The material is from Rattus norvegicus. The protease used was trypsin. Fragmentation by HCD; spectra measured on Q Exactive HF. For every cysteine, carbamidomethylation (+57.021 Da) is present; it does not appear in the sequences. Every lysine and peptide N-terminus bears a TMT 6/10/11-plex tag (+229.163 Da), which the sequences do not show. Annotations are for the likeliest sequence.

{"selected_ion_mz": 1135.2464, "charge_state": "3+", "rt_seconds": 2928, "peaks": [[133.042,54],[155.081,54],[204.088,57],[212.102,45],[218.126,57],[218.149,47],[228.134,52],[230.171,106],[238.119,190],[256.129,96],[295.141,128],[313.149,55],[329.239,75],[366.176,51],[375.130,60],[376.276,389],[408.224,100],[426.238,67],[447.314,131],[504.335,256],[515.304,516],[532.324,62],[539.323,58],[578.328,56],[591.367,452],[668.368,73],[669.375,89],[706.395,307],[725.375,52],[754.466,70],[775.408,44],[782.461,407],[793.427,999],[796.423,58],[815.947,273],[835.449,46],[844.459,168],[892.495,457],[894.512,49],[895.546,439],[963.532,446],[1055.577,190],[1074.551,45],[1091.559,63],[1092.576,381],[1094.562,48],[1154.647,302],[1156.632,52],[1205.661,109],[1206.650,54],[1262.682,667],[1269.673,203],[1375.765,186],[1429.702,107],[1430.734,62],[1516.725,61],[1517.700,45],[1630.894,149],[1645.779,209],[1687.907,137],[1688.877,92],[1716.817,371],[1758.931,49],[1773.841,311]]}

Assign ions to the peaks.
376.276 -> y1 | 447.314 -> y2 | 504.335 -> y3 | 591.367 -> y4 | 706.395 -> y5 | 793.427 -> y6 | 892.495 -> y7 | 963.532 -> y8 | 1092.576 -> y9 | 1205.661 -> y10 | 1262.682 -> y11 | 1375.765 -> y12 | 1630.894 -> y15 | 815.947 -> y15++ | 1687.907 -> y16 | 844.459 -> y16++ | 1758.931 -> y17 | 329.239 -> b1 | 515.304 -> b3 | 669.375 -> b5 | 782.461 -> b6 | 895.546 -> b7 | 1055.577 -> b8 | 1154.647 -> b9 | 1269.673 -> b10 | 1429.702 -> b11 | 1516.725 -> b12 | 1645.779 -> b13 | 1716.817 -> b14 | 1773.841 -> b15 | 775.408 -> y6-H2O | 835.449 -> y16-H2O++ | 754.466 -> a6 | 155.081 -> internal PG | 212.102 -> internal GPG | 238.119 -> internal PGT-H2O | 256.129 -> internal PGT | 313.149 -> internal GPGT | 426.238 -> internal PGTLG | 539.323 -> internal PGTLGL | 133.042 -> C(cam) immonium | 230.171 -> cleaved tag

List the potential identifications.
1. VGEPGILCVDCSEAGPGTLGLEAVSDSGAK (99%)